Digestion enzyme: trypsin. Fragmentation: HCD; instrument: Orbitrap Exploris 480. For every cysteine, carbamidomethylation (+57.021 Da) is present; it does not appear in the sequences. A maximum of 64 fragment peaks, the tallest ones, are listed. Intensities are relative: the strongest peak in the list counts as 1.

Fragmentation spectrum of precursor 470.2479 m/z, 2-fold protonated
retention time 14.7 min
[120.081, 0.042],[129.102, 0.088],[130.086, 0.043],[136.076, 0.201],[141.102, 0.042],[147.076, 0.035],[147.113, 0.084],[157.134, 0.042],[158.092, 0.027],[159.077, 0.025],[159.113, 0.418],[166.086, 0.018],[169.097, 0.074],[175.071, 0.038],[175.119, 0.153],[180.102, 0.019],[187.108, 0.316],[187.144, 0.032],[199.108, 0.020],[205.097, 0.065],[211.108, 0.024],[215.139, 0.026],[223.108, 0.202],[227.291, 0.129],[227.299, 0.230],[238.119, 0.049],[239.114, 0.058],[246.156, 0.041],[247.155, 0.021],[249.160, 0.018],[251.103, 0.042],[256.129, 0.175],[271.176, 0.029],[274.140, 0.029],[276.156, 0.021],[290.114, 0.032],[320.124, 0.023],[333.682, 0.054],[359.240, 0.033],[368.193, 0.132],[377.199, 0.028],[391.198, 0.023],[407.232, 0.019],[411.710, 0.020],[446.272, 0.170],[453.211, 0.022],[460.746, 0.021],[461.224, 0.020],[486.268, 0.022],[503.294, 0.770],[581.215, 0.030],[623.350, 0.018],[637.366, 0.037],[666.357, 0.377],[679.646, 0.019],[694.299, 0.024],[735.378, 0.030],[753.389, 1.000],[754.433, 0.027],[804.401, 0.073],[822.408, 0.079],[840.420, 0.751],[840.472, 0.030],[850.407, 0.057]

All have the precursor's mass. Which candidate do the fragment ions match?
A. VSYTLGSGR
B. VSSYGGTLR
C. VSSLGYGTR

VSSYGGTLR (B). The matched b and y ions number 5 for A, 10 for B and 8 for C.

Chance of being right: 0.99
What each peak is: 175.119 y1+ +R | 446.272 y4+ +GTL | 503.294 y5+ +G | 666.357 y6+ +Y | 333.682 y6++ | 753.389 y7+ +S | 377.199 y7++ | 840.420 y8+ +S | 187.108 b2+ +VS | 274.140 b3+ +S | 158.092 y1-NH3+ | 271.176 y2-NH3+ | 486.268 y5-NH3+ | 735.378 y7-H2O+ | 368.193 y7-H2O++ | 822.408 y8-H2O+ | 411.710 y8-H2O++ | 169.097 b2-H2O+ | 256.129 b3-H2O+ | 159.113 a2+ | 147.076 int. SS-CO | 159.077 int. GT | 175.071 int. SS | 187.144 int. TL-CO | 215.139 int. TL | 223.108 int. SY-CO | 251.103 int. SY | 136.076 imm. Y